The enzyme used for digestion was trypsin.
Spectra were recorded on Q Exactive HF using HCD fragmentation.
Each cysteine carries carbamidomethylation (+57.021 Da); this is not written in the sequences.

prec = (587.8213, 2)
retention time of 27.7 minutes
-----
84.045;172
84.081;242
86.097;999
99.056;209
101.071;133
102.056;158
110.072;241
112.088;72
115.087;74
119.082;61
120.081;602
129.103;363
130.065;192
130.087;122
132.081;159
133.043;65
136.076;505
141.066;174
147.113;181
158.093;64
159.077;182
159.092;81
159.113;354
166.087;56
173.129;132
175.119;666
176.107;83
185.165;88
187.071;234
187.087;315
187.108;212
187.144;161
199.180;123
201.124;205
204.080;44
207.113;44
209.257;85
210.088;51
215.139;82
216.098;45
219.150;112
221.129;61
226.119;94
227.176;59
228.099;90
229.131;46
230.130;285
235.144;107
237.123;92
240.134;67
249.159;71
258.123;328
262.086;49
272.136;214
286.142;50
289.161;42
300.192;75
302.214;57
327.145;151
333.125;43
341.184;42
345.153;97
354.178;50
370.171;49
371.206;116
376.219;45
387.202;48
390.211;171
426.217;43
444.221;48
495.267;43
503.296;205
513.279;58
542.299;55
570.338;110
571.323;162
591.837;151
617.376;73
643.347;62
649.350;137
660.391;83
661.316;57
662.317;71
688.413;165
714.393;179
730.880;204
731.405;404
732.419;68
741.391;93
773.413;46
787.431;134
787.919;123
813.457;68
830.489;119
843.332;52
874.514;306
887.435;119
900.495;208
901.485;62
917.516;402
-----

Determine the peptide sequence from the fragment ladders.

The precursor m/z of 587.8213 at charge 2+ translates to a neutral mass of 1173.628 Da.

y series, read from the C-terminus, starting from water plus a proton (19.018):
y1 175.119: +156.101 = R
y3 390.211: +215.092 = a gap consistent with N + T, or Q + S
y4 503.296: +113.085 = L/I
y5 660.391: +157.095 = R(+0.98)
y7 830.489: +170.098 = a gap consistent with A + V, or G + L/I
y8 917.516: +87.027 = S
What is left from the last y ion to MH+: 257.12 = a gap consistent with A + W, or E + K, or E + Q

b-ion ladder, read starting at the N-terminus, from a single proton (1.007):
b2 258.123: +257.116 = a gap consistent with A + W, or E + Q
b3 345.153: +87.030 = S
b4 444.221: +99.068 = V

From b 444.221, y 660.391 and the neutral mass: 71.03 = A

Sequence with mass gaps: <gap 257.116>SVAR[Deamidated]L<gap 215.092>R. Any L could be I.

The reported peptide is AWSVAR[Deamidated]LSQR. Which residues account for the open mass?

Gap 257.116 -> AW (257.116)
Gap 215.092 -> SQ (215.091)
Calculated mass 1173.625 Da; observed 1173.628 Da.

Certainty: strong, 90%
Fragment assignments: 84.045 immonium Q-NH3, 86.097 immonium L/I, 101.071 immonium Q, 112.088 immonium R-NH3, 158.093 y1-NH3, 159.092 immonium W, 175.119 y1, 230.130 a2, 258.123 b2, 327.145 b3-H2O, 345.153 b3, 390.211 y3, 426.217 b4-H2O, 444.221 b4, 503.296 y4, 643.347 y5-NH3, 660.391 y5, 714.393 y6-NH3, 731.405 y6, 813.457 y7-NH3, 830.489 y7, 900.495 y8-NH3, 917.516 y8